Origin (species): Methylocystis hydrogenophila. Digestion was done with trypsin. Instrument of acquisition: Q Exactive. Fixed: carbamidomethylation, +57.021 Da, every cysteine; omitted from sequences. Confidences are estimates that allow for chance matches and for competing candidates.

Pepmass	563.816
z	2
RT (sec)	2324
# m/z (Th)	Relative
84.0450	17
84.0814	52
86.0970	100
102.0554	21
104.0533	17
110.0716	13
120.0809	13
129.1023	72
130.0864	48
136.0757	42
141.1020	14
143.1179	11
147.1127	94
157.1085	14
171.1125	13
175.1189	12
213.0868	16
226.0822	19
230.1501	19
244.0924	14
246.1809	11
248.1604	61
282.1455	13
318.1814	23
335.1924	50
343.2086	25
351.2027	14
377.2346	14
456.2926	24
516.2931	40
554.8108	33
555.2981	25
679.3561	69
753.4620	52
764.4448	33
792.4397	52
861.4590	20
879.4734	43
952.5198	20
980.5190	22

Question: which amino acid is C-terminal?
It is lysine (K).

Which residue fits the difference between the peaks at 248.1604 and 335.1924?
Gap of 87.0320 observed, consistent with residue mass 87.0320 for serine (S).

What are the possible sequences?
1. RYPVYLSTK | very strong, 99%

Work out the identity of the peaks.
L/I immonium 86.0970, y1 147.1127, y1-H2O 129.1023, b5 679.3561, y2 248.1604, b6 792.4397, K-NH3 immonium 84.0814, y3 335.1924, y1-NH3 130.0864, b7 879.4734, Y immonium 136.0757, b4 516.2931, a6 764.4448, precursor-H2O(2+) 554.8108, precursor-NH3(2+) 555.2981, b8 980.5190, b7-H2O 861.4590, y8-H2O 952.5198, y2-H2O 230.1501